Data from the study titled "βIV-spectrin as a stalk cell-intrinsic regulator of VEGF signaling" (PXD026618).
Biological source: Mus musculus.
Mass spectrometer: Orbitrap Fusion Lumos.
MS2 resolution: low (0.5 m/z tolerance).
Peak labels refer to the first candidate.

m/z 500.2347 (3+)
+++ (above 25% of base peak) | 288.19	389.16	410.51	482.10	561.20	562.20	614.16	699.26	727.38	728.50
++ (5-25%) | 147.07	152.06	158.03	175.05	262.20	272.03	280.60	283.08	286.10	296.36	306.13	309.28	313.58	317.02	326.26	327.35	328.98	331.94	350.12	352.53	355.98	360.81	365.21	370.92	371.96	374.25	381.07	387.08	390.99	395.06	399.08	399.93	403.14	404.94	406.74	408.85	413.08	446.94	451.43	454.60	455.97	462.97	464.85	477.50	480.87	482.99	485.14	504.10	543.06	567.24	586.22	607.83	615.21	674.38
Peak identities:
y(1)-NH3 158.03
y(1) 175.05
b(3)-H2O 283.08
y(3) 389.16
b(7)^2 413.08
b(5)-H3PO4 485.14
y(5) 561.20
y(5) M+1 562.20
b(6)-H3PO4 or b(12)-H3PO4^2 614.16
y(6) 674.38
Shortlist:
1. GSRS(ph)DELLGDLTR, 0.55
2. GS(ph)RSDELLGDLTR, 0.45
Species: Mus musculus